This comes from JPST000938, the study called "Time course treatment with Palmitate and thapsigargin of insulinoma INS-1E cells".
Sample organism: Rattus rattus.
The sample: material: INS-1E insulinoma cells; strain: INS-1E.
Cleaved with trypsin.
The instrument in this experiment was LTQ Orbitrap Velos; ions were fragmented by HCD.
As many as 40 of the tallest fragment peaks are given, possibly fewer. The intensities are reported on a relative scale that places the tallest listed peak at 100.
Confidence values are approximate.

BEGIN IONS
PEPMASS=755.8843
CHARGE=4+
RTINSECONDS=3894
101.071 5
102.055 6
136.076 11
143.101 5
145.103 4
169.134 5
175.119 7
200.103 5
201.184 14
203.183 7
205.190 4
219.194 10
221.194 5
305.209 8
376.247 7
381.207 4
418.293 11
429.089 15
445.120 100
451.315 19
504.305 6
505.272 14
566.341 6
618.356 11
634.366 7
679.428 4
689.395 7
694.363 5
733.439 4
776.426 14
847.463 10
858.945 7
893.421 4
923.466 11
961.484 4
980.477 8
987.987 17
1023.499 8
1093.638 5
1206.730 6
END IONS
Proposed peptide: [iTRAQ8plex]-AQQEAEAAQRLSEEEAQASAISVGSR
Posterior probability: 0.99
Mods: an iTRAQ 8-plex tag on the N-terminus; Molecular formula: C116[13C]7H206N39[15N]O48; Theoretical neutral mass: 3019.5113 Da; Mass error: -1.1 ppm; Matched intensity: 36%; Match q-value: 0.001; Precursor neutral mass: 3019.508 Da; Order not shown by the fragments: Q3-E6, A7-R10, L11-E13, S22-S25
Matched peaks: 175.119 [y1], 505.272 [y5], 618.356 [y6], 689.395 [y7], 776.426 [y8], 847.463 [y9], 376.247 [b1], 504.305 [b2], 961.484 [b6], 694.363 [b10(2+)], 858.945 [b13(2+)], 923.466 [b14(2+)], 987.987 [b15(2+)], 1023.499 [b16(2+)], 101.071 [immonium Q], 102.055 [immonium E], 305.209 [tag ion]